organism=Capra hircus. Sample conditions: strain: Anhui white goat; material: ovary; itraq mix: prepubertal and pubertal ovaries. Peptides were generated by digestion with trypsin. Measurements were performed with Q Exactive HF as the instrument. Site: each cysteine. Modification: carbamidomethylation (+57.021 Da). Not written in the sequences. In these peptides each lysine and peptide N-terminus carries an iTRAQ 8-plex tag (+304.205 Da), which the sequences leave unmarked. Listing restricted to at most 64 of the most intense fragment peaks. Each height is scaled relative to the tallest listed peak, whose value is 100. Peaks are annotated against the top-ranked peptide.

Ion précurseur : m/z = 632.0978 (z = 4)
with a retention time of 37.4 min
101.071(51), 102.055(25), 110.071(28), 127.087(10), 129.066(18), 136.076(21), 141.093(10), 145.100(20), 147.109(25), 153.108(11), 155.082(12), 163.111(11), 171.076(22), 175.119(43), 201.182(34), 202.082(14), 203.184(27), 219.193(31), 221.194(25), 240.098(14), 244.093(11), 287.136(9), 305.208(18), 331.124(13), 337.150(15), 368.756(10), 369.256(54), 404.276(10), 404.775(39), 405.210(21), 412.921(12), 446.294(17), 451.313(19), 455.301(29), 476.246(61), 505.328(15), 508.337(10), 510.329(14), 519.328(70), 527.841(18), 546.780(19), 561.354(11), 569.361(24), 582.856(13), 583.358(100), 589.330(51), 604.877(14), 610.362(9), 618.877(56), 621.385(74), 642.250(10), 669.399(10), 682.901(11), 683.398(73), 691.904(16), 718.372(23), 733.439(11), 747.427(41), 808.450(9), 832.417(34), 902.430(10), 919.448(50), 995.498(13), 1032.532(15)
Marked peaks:
m/z 175.119: y1
m/z 405.210: y3
m/z 476.246: y4
m/z 589.330: y5
m/z 718.372: y6
m/z 832.417: y7
m/z 919.448: y8
m/z 1032.532: y9
m/z 369.256: b1++
m/z 404.775: b2++
m/z 455.301: b3++
m/z 519.328: b4++
m/z 583.358: b5++
m/z 618.877: b6++
m/z 683.398: b7++
m/z 747.427: b8++
m/z 287.136: y2-NH3
m/z 902.430: y8-NH3
m/z 446.294: b3-H2O++
m/z 510.329: b4-H2O++
m/z 610.362: b6-NH3++
m/z 202.082: int SN
m/z 244.093: int NE
m/z 331.124: int SNE
m/z 101.071: Imm-Q
m/z 102.055: Imm-E
Candidate: KATQQAEQLSNELATER (0.99)
Mods: only the fixed ones
Chemical formula: C92[13C]14H181N31[15N]2O37
Calculated mass: 2524.3707 Da
Intensity explained: 58%
Backbone bonds with an ion: 15 of 16
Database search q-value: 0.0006
Neutral mass: 2524.362 Da